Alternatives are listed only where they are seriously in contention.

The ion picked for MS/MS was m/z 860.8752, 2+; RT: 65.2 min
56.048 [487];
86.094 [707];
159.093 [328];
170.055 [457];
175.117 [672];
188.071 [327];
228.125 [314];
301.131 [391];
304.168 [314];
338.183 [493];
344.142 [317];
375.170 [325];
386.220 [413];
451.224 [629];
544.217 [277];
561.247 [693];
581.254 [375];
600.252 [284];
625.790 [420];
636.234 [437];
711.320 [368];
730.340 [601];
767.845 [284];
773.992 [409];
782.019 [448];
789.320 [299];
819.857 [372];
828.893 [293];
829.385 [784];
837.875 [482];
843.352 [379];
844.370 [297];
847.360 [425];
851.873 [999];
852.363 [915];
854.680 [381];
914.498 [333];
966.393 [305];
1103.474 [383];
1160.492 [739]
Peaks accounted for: y1 at 175.117, y3 at 451.224, y8 at 1103.474, y9 at 1160.492, y13^2+ at 767.845, b3 at 301.131, b5 at 561.247, y5-NH3 at 711.320, b6-H2O at 600.252, precursor-H2O^2+ at 851.873, precursor-NH3^2+ at 852.363, internal GGLM[Oxidation] at 375.170, L/I immonium at 86.094, W immonium at 159.093
Candidate peptides:
1. WGGLM[Oxidation]GPDYNYFER, probability 90%
Molecular formula: C79H105N19O23S
Mass error: +0.4 ppm
Share of listed intensity explained: 43%
Protein match: PLAT domain-containing protein (L484_003952, W9RJ27)
Stretches of unproven order: L4-M5, P7-Y11, F12-E13

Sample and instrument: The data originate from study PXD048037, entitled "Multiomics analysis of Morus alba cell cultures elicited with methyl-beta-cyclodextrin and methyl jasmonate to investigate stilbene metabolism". Species: Morus alba. The protease used was trypsin. Fragmentation: CID; instrument: 6550 iFunnel Q-TOF LC/MS.